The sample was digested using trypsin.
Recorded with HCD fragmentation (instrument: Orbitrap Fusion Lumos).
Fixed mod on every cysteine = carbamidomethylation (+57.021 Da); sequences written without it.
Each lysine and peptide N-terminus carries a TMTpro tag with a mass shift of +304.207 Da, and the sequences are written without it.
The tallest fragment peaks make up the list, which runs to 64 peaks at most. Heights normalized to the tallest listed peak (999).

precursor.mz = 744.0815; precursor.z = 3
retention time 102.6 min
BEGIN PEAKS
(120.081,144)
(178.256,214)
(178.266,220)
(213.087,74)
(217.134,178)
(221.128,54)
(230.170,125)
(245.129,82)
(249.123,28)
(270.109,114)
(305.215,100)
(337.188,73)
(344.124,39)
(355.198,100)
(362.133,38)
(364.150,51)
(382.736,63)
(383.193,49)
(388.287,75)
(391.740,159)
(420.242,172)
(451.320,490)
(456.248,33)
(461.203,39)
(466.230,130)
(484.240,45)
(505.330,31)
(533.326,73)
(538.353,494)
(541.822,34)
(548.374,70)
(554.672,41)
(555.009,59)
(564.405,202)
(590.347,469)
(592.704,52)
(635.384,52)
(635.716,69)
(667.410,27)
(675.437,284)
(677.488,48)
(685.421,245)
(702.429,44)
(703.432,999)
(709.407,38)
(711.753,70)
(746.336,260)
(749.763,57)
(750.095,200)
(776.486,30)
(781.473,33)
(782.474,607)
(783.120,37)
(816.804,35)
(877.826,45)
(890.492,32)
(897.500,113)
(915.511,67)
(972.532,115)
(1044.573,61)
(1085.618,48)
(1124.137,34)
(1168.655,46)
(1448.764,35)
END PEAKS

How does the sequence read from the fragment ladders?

Precursor m/z 744.0815 at 3+ works out to 2229.223 Da neutral mass.

y ladder as read from the C-terminus, with water plus a proton (19.018) as the base:
y1 451.320: +432.302 = K(+304.21)
y2 538.353: +87.033 = S
y3 685.421: +147.068 = F
y4 782.474: +97.053 = P
y5 897.500: +115.026 = D
y6 1044.573: +147.073 = F
Remainder from the last y ion to MH+: 1185.66 = a gap of unknown composition

In the b series, reading runs from the N-terminus and begins at a proton (1.007):
b1 420.242: +419.235 = D with the terminal +304.21
b2 533.326: +113.084 = L/I
b3 590.347: +57.021 = G
b4 703.432: +113.085 = L/I
b6 915.511: +212.079 = a gap that fits D + P (order open)
b7 972.532: +57.021 = G
b8 1085.618: +113.086 = L/I
b(n) 1448.764: +363.146 = a gap of unknown composition

Given the precursor mass, the b ion at 1085.618 and the y ion at 1044.573 break bonds that are 101.05 apart: T

Together the steps give DLGL[gap 212.079]GLTFDPFSK, with each open stretch written as its mass. I and L are not distinguished.

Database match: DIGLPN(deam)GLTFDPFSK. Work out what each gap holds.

PN(deam) weighs 212.080, for the gap of 212.079.
Peptide mass: 2229.218 Da (calculated).

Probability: 0.98
Ions assigned:
- 451.320: y1
- 538.353: y2
- 685.421: y3
- 782.474: y4
- 391.740: y4++
- 897.500: y5
- 1044.573: y6
- 420.242: b1
- 533.326: b2
- 590.347: b3
- 703.432: b4
- 915.511: b6
- 972.532: b7
- 1085.618: b8
- 1448.764: b11
- 667.410: y3-H2O
- 382.736: y4-H2O++
- 1168.655: b9-H2O
- 505.330: a2
- 675.437: a4
- 213.087: internal PN(deam)
- 217.134: internal PF-CO
- 221.128: internal TF-CO
- 245.129: internal PF
- 249.123: internal TF
- 270.109: internal PN(deam)G
- 364.150: internal TFD
- 383.193: internal GLPN(deam)
- 461.203: internal TFDP
- 484.240: internal PN(deam)GLT
- 120.081: immonium F
- 305.215: whole tag